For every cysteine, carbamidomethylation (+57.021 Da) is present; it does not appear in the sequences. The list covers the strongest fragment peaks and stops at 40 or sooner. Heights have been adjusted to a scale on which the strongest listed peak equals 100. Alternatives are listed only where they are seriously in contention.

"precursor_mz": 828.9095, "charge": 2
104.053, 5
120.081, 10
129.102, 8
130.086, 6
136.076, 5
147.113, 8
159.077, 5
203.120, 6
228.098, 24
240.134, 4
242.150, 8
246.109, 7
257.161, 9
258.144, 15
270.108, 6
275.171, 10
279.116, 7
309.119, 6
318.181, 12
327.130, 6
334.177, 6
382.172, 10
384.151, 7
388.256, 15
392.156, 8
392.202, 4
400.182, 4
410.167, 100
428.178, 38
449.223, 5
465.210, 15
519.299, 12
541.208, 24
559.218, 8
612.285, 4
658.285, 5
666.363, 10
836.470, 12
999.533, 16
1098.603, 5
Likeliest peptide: [Gln->pyro-Glu]-QASGTMVYGLFMLQK (0.99)
Mods: cyclisation to pyroglutamate on the N-terminus
Elemental formula: C75H117N17O21S2
Calculated monoisotopic mass: 1655.8051 Da
Error: -0.4 ppm
Source protein: Myeloid cell nuclear differentiation antigen (MNDA, P41218)
Protein positions: 315-329
Protein's organism: Homo sapiens
Measured neutral mass: 1655.804 Da
Annotation: 104.053: imm M; 120.081: imm F; 129.102: y1-H2O; 130.086: y1-NH3; 136.076: imm Y; 147.113: y1; 159.077: int. AS; 228.098: int. SGT-H2O; 242.150: int. LQ; 246.109: int. SGT; 257.161: y2-H2O; 258.144: y2-NH3; 270.108: b3; 275.171: y2; 279.116: int. FM; 309.119: b4-H2O; 318.181: int. GLF; 327.130: b4; 334.177: int. YGL; 388.256: y3; 392.202: int. LFM; 400.182: a5; 410.167: b5-H2O; 428.178: b5; 449.223: int. GLFM; 519.299: y4; 541.208: b6-H2O; 559.218: b6; 658.285: b7; 666.363: y5; 836.470: y7; 999.533: y8; 1098.603: y9

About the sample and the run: The sample originates from Homo sapiens. Sample conditions: material: peripheral blood mononuclear cells; treatment: inflammatory stimulation; extract: nuclear proteins; method: Q Exactive LC-MS/MS. The sample was digested using trypsin. Fragmented by HCD.